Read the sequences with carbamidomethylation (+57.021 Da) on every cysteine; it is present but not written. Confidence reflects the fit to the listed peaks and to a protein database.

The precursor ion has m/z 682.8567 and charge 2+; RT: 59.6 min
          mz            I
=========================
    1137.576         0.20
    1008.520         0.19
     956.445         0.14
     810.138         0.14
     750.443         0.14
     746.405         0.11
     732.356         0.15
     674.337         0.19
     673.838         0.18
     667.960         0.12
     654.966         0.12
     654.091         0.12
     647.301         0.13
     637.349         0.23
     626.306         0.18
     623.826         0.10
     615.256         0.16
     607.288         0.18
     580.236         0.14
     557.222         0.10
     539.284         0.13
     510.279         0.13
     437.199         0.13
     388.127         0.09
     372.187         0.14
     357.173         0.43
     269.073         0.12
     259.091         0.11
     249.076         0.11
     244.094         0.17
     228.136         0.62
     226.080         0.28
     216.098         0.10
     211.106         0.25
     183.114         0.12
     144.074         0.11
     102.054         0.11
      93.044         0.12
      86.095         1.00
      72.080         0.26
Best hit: LNEEEIVEYVK, probable
Molecular formula: C61H97N13O22 | Mass error: +8.6 ppm | Explained intensity: 66% | Bonds covered: 6 of 10 | Protein: Malic enzyme (L484_023897, W9RFX4) | Position in protein: 632-642 | Measured neutral mass: 1363.699 Da | Residues whose order the peaks leave open: V7-E8, Y9-K11
Peak identities: imm V 72.08; imm L/I 86.10; imm E 102.05; b2-NH3 211.11; int(NE-CO) 216.10; int(NE-H2O) 226.08; b2 228.14; int(NE) 244.09; int(EE) 259.09; b3 357.17; b5 615.26; y10²⁺ 626.31; y5 637.35; precursor-H2O²⁺ 673.84; precursor-NH3²⁺ 674.34; y6 750.44; b8 956.45; y8 1008.52; y9 1137.58

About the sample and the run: The sample under study is from Morus alba. Conditions of this sample: material: suspension culture cells; extract: total protein, phenol extraction, tryptic digest; time: 48 h. The sample was digested using trypsin. Instrument = 6550 iFunnel Q-TOF LC/MS; fragmentation = CID.